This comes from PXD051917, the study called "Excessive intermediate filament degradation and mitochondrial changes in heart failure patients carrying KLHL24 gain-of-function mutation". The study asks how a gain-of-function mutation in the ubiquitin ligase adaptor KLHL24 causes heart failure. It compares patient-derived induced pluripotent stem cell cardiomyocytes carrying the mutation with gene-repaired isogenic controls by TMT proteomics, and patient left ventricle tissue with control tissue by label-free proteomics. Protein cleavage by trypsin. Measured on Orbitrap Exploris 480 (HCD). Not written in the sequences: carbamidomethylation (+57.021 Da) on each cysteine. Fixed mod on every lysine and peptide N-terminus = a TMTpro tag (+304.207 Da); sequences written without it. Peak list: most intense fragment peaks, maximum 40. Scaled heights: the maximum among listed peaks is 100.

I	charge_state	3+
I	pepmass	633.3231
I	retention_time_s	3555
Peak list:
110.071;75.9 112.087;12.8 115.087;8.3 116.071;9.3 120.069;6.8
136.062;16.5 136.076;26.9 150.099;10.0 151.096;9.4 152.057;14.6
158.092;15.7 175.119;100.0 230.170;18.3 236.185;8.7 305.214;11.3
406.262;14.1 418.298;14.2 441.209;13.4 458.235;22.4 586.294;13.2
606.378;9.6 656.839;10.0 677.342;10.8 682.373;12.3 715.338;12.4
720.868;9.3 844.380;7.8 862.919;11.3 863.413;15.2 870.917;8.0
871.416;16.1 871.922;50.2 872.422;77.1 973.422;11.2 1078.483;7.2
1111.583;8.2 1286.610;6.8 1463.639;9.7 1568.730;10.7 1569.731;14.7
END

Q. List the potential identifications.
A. ITSYREEEQPADR
Reliability: 0.99

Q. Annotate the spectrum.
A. {"175.119": "y1", "136.076": "imm Y", "458.235": "y4", "158.092": "y1-NH3", "418.298": "b1", "441.209": "y4-NH3", "586.294": "y5", "112.087": "imm R-NH3", "715.338": "y6", "305.214": "tag ion", "973.422": "y8", "656.839": "b8 2+", "1463.639": "y12-NH3", "606.378": "b3", "720.868": "b9 2+", "844.380": "y7"}

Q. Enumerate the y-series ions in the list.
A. y1, y4, y5, y6, y7 and y8.

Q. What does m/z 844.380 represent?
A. m/z 844.380 is y7: the last 7 residues (EEQPADR), charge 1+.

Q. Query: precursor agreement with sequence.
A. Calculated m/z: 633.3240; error: -1.4 ppm.

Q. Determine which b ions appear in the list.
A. b1, b3, b8 and b9.